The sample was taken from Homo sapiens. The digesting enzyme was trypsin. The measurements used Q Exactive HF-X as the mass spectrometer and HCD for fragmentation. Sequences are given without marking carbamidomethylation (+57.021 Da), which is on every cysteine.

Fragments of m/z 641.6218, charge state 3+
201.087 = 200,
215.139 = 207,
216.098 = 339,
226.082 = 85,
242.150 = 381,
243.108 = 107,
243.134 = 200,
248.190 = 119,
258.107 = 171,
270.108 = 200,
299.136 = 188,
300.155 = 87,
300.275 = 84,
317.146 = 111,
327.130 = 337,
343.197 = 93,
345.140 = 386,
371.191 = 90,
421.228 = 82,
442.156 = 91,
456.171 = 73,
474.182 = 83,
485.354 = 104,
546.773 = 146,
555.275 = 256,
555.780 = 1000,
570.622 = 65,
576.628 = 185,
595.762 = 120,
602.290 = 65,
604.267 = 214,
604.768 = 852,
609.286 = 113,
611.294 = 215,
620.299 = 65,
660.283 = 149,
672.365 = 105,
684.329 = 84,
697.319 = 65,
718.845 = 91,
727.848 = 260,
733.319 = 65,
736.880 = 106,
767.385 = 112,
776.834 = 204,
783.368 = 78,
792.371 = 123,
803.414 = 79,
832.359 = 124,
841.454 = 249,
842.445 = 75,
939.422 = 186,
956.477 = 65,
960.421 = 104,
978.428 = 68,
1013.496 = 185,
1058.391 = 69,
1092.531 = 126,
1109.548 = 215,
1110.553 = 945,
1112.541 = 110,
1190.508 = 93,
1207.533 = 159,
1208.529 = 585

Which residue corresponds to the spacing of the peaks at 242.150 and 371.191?
Subtraction gives 129.041, which matches the residue mass of glutamate (E) (129.043).

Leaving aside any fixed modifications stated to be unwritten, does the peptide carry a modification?
Reportable modification: yes; phosphorylation on S14, a SILAC label on K18 and a SILAC label on K19.

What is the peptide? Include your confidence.
AGLESGAEPGDGDS[+79.9663]DTTK[+4.0251]K[+4.0251] 0.95

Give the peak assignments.
internal AE 201.087
internal LE-CO 215.139
internal SGA 216.098
b3 242.150
internal LE 243.134
internal GAE 258.107
internal PGD 270.108
internal GLE 300.155
internal PGDG 327.130
a4 343.197
internal ESGA 345.140
b4 371.191
y8-H3PO4++ 421.228
internal PGDGD 442.156
y4 485.354
y11-H3PO4++ 555.780
y11-H2O++ 595.762
y11++ 604.768
y12-H3PO4++ 620.299
y12-H2O++ 660.283
y14-H3PO4++ 684.329
b8-H2O 697.319
y15-H3PO4++ 727.848
y14++ 733.319
y6 767.385
y15++ 776.834
y16-H3PO4++ 792.371
y16-H2O++ 832.359
y8-H3PO4 841.454
y8 939.422
y9-H3PO4 956.477
y10-H3PO4 1013.496
y11-H3PO4 1110.553
y11-H2O 1190.508
y11 1208.529

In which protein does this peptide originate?
H/ACA ribonucleoprotein complex subunit DKC1 (DKC1, O60832), residues 481 to 499.

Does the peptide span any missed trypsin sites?
No missed cleavages.

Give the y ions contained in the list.
y4, y6, y8, y11, y14 and y15.

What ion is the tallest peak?
Ion: y11-H3PO4++. m/z: 555.780. Corresponds to the last 11 residues (PGDGDSDTTKK), charge 2+ after loss of phosphoric acid.